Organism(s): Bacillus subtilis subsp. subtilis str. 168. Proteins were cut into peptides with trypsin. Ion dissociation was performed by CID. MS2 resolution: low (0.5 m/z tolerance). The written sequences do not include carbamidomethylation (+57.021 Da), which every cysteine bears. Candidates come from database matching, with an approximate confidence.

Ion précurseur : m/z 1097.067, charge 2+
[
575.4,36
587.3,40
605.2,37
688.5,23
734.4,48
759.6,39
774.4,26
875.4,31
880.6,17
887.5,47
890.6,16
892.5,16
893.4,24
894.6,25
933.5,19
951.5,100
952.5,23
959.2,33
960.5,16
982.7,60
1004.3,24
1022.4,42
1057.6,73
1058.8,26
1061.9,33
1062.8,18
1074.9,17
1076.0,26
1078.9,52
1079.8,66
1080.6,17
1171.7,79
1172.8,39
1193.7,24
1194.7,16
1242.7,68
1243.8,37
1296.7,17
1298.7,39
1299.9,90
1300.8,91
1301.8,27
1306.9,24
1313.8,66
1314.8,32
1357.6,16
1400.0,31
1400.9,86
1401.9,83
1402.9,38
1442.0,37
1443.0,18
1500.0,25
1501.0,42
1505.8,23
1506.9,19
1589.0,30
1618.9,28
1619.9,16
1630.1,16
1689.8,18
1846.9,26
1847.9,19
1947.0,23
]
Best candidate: [+26.0157]-EGYQTFQAANGLQALDIVTK
Probability correct: 85%
Mods: an acetaldehyde adduct on the N-terminus | Monoisotopic mass: 2192.1113 Da | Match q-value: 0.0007 | Source protein: Sporulation initiation phosphotransferase F (spo0F, P06628) | Taxon: Bacillus subtilis | Precursor neutral mass: 2192.119 Da | Stretches of unproven order: E1-Q4, D16-I17, V18-K20
Peak labels:
[
575.4,36 <y5+>
587.3,40 <b5-H2O+>
605.2,37 <b5+>
688.5,23 <y6+>
734.4,48 <b6-H2O+>
759.6,39 <y7+>
774.4,26 <?>
875.4,31 <?>
880.6,17 <b7+>
887.5,47 <y8+>
890.6,16 <?>
892.5,16 <?>
893.4,24 <?>
894.6,25 <?>
933.5,19 <b8-H2O+>
951.5,100 <b8+>
952.5,23 <b8+ 13C>
959.2,33 <?>
960.5,16 <?>
982.7,60 <?>
1004.3,24 <b9-H2O+>
1022.4,42 <b9+>
1057.6,73 <y10+>
1058.8,26 <y10+ 13C>
1061.9,33 <?>
1062.8,18 <?>
1074.9,17 <?>
1076.0,26 <?>
1078.9,52 <?>
1079.8,66 <?>
1080.6,17 <?>
1171.7,79 <y11+>
1172.8,39 <y11+ 13C>
1193.7,24 <b11+>
1194.7,16 <b11+ 13C>
1242.7,68 <y12+>
1243.8,37 <y12+ 13C>
1296.7,17 <y13-NH3+>
1298.7,39 <?>
1299.9,90 <?>
1300.8,91 <?>
1301.8,27 <?>
1306.9,24 <?>
1313.8,66 <y13+>
1314.8,32 <y13+ 13C>
1357.6,16 <?>
1400.0,31 <?>
1400.9,86 <?>
1401.9,83 <?>
1402.9,38 <?>
1442.0,37 <y14+>
1443.0,18 <y14+ 13C>
1500.0,25 <?>
1501.0,42 <?>
1505.8,23 <b14+>
1506.9,19 <b14+ 13C>
1589.0,30 <y15+>
1618.9,28 <b15+>
1619.9,16 <b15+ 13C>
1630.1,16 <?>
1689.8,18 <y16+>
1846.9,26 <b17+>
1847.9,19 <b17+ 13C>
1947.0,23 <?>
]